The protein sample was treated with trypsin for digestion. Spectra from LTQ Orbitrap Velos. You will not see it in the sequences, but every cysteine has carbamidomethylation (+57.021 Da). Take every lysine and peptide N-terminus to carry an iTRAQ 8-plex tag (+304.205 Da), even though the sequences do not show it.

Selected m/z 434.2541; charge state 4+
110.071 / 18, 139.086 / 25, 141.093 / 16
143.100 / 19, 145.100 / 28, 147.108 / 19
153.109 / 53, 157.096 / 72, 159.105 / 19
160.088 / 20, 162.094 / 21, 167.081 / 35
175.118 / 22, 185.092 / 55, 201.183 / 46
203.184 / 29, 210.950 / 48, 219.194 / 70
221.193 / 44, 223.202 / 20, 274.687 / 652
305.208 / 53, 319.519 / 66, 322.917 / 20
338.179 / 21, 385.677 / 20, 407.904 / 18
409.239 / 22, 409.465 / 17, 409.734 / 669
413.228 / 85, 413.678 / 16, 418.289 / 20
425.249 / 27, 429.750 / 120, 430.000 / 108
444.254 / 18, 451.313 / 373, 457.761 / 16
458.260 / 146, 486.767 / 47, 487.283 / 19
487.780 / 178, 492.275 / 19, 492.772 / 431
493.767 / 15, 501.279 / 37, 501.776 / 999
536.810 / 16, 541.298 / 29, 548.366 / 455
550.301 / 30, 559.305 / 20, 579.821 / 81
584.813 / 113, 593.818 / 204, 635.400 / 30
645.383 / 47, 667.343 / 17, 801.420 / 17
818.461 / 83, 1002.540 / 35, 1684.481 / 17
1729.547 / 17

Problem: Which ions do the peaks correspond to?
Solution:
157.10,PS-CO internal
167.08,PS-H2O internal
185.09,PS internal
274.69,y2++
305.21,intact tag
409.73,b4++
418.29,b1
429.75,p-H2O++++
430.00,p-NH3++++
451.31,y1
458.26,b5++
492.77,b6-H2O++
501.78,b6++
541.30,b7-H2O++
548.37,y2
550.30,b7++
584.81,b8-H2O++
593.82,b8++
635.40,y3
818.46,b4
1002.54,b6

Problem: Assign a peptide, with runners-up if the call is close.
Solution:
#1 IREDPSPSPK, 99%

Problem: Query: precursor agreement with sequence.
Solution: Taking 434.2556 as the calculated m/z, the error equals -3.5 ppm.